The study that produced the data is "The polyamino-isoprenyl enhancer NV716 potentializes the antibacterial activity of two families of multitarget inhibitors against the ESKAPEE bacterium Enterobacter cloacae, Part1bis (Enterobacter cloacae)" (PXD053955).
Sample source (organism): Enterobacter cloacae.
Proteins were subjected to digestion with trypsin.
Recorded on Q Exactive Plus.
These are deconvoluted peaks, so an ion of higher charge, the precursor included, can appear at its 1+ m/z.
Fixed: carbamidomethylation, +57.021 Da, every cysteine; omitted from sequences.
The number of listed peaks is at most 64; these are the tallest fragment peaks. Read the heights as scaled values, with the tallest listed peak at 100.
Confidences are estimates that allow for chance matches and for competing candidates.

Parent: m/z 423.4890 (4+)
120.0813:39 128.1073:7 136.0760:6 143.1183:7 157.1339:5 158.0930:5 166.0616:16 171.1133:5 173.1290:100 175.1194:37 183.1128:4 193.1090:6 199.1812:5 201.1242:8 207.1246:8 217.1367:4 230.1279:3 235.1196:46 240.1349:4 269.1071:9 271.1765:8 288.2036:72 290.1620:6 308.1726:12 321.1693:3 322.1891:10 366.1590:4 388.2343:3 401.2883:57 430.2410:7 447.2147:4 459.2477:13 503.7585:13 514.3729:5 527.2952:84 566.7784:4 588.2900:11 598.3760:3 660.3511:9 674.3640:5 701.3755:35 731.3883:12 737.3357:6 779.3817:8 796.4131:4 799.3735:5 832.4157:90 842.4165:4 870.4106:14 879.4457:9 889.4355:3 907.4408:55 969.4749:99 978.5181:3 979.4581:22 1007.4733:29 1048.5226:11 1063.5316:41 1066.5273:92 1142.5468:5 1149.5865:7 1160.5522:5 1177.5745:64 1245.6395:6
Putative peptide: GLHAERDQVGNILIR, 99%
Modifications: none
Error: -0.3 ppm
Order taken from the database: G1-L2, A4-D7
Matched peaks: 175.1194: y_1; 288.2036: y_2; 401.2883: y_3; 514.3729: y_4; 171.1133: b_2; 308.1726: b_3; 779.3817: b_7; 907.4408: b_8; 503.7585: b_9^2+; 1063.5316: b_10; 1177.5745: b_11; 158.0930: y_1-17; 271.1765: y_2-17; 290.1620: b_3-18; 889.4355: b_8-18; 1160.5522: b_11-17; 143.1183: a_2; 879.4457: a_8; 1149.5865: a_11; 322.1891: int. LHA